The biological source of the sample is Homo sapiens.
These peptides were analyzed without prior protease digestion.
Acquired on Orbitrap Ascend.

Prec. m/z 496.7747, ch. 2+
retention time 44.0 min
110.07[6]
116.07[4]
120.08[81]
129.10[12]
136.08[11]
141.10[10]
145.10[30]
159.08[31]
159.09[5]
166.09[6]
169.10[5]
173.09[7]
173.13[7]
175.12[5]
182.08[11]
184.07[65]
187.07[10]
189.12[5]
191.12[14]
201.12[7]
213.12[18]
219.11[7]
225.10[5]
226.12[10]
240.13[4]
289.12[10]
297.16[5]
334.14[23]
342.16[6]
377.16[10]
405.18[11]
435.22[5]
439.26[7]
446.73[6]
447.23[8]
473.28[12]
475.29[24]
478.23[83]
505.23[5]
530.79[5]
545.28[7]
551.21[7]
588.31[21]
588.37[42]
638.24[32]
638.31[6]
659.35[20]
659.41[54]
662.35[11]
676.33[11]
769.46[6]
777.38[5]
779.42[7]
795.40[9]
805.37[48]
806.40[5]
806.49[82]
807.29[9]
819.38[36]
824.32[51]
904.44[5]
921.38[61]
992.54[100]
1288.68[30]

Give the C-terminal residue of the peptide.
Lysine [K].

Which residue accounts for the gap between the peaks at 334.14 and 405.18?
The peaks are 71.04 apart, matching alanine (A) with residue mass 71.04.

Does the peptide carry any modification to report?
No modifications to list.

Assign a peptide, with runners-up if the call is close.
#1 DAFALAKEK (0.99)

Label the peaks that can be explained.
475.29 y4 | 588.37 y5 | 659.41 y6 | 806.49 y7 | 439.26 y8^2 | 187.07 b2 | 334.14 b3 | 405.18 b4 | 129.10 y1-H2O | 159.08 a2 | 992.54 precursor | 120.08 immonium F

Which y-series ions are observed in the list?
y4, y5, y6, y7 and y8.

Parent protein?
26S proteasome regulatory subunit 6A (PSMC3, P17980), residues 270 to 278.

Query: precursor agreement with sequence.
The expected m/z is 496.7742, making the error +1.0 ppm.

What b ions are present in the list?
b2, b3 and b4.